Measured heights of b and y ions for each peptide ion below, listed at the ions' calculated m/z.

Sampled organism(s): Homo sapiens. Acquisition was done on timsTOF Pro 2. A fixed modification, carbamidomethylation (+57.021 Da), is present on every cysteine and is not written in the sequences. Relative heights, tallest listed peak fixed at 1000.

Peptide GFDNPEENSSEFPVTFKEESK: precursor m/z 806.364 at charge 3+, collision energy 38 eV
434.167 = 1000 "b4"
992.463 = 741 "y17++"
532.785 = 732 "y9++"
606.319 = 710 "y10++"
320.124 = 666 "b3"
814.894 = 568 "y14++"
363.187 = 474 "y3"
767.393 = 407 "y6"
757.872 = 398 "y13++"
943.936 = 390 "y16++"
1049.484 = 390 "y18++"
1027.953 = 373 "b18++"
234.145 = 345 "y2"
1106.998 = 345 "y19++"
879.415 = 337 "y15++"
484.258 = 309 "y8++"
492.230 = 273 "y4"
660.262 = 251 "b6"
1077.412 = 248 "b10"
868.441 = 237 "y7"
967.509 = 231 "y8"
1064.562 = 223 "y9"
620.325 = 220 "y5"
990.380 = 192 "b9"
1211.631 = 192 "y10"
789.305 = 181 "b7"
963.431 = 159 "b17++"
1340.673 = 159 "y11"
714.356 = 72 "y12++"

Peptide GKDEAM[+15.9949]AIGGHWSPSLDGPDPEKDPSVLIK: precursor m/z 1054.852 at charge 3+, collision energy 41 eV
832.387 = 1000 "b8"
913.412 = 976 "b18++"
770.846 = 939 "b15++"
373.281 = 768 "y3"
889.408 = 579 "b9"
697.880 = 542 "y13++"
648.266 = 512 "b6"
656.434 = 360 "y6"

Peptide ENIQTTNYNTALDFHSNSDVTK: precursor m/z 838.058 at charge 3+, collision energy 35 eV
964.437 = 1000 "b8"
1078.480 = 686 "b9"
1014.469 = 674 "y18++"
248.160 = 528 "y2"
444.215 = 494 "y8++"
357.177 = 441 "b3"
244.093 = 438 "b2"
1078.498 = 430 "y19++"
485.235 = 427 "b4"
631.804 = 413 "y11++"
663.331 = 393 "y6"
963.945 = 388 "y17++"
774.868 = 374 "y14++"
717.847 = 365 "y13++"
856.400 = 332 "y15++"
575.262 = 329 "y10++"
1135.040 = 320 "y20++"
750.363 = 315 "y7"
687.331 = 309 "b6"
913.421 = 292 "y16++"
801.374 = 287 "b7"
1262.601 = 256 "y11"
586.283 = 239 "b5"
887.422 = 239 "y8"
549.288 = 230 "y5"
1149.517 = 205 "y10"
667.323 = 104 "y12++"